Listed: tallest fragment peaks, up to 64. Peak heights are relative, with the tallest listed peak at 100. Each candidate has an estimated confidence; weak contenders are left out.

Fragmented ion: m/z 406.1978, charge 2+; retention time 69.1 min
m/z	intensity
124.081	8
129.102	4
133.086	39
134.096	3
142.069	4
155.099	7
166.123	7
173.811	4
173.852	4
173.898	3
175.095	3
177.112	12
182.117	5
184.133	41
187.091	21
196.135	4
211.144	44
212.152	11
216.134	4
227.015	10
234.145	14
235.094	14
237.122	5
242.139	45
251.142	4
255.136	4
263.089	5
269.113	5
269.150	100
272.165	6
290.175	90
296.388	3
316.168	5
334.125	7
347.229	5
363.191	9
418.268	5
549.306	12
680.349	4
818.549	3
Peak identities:
  234.145 y2 +SK
  347.229 y3 +L
  418.268 y4 +A
  549.306 y5 +M
  680.349 y6 +M
  263.089 b2 +MM
  129.102 y1-H2O
  216.134 y2-H2O
  235.094 a2
Proposed peptides:
* MMMALSK	90%
Modifications: none
Calculated mass: 810.3802 Da
Precursor mass error: +1.1 ppm
Backbone bonds with an ion: 5 of 6
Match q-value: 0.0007
Taxon: Homo sapiens
Order not fixed by the main ion series: S6-K7

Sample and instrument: Taxon: Homo sapiens. Protease used: trypsin. Instrument used: Orbitrap Exploris 480. Fragmentation used: HCD.